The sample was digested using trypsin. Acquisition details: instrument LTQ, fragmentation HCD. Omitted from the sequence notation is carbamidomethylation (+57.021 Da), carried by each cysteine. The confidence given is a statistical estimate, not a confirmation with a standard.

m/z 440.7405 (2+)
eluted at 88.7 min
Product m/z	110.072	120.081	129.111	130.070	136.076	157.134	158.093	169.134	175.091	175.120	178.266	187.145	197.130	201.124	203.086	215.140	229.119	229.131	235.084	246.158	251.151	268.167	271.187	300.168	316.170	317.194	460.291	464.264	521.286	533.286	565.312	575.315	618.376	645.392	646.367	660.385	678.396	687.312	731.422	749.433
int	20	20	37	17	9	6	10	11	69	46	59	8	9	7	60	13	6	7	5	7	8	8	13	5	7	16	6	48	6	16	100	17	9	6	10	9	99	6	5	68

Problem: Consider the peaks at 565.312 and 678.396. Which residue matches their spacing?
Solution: Difference 113.084, in line with leucine or isoleucine (L/I) (residue mass 113.084).

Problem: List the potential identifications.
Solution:
  MALTFAAR, probability 99%

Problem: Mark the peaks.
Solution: 565.312 -> y5+, 678.396 -> y6+, 175.091 -> a2+, 749.433 -> y7+, 203.086 -> b2+, 464.264 -> y4+, 175.120 -> y1+, 120.081 -> imm(F), 317.194 -> y3+, 215.140 -> internal-LT, 158.093 -> y1-NH3+, 660.385 -> y6-H2O+, 197.130 -> internal-LT-H2O, 187.145 -> internal-LT-CO, 246.158 -> y2+, 316.170 -> b3+, 229.131 -> y2-NH3+, 300.168 -> y3-NH3+, 731.422 -> y7-H2O+

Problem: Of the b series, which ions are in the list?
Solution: b2 and b3.

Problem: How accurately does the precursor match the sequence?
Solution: A theoretical m/z of 440.7391 puts the error at +3.2 ppm.

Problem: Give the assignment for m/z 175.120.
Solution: The ion observed at m/z 175.120 is y1+. It represents the last residue (R), charge 1+.